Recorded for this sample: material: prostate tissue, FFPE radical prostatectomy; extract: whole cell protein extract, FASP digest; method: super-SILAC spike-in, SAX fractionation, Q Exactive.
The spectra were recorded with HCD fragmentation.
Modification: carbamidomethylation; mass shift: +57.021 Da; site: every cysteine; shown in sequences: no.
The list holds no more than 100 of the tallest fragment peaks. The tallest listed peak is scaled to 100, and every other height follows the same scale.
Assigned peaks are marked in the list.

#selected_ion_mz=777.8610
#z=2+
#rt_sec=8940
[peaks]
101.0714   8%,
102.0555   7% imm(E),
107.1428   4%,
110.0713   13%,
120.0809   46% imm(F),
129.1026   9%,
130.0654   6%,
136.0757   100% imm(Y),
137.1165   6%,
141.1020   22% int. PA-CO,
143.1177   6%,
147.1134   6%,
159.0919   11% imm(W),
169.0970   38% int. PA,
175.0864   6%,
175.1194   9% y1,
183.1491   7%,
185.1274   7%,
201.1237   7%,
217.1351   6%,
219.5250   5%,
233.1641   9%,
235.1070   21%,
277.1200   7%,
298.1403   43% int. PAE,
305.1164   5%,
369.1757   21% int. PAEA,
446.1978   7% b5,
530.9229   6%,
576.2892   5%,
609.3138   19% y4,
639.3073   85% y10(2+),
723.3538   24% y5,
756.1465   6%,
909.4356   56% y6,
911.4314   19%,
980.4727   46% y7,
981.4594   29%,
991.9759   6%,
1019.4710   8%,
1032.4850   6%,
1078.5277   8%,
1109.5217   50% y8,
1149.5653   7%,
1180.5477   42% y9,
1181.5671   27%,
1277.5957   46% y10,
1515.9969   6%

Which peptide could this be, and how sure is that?
GGYPAEAWNFWTR (near certain)

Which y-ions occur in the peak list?
y1, y4, y5, y6, y7, y8, y9 and y10.

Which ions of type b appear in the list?
b5.

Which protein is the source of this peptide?
Cathepsin B (CTSB, P07858), residues 152 to 164.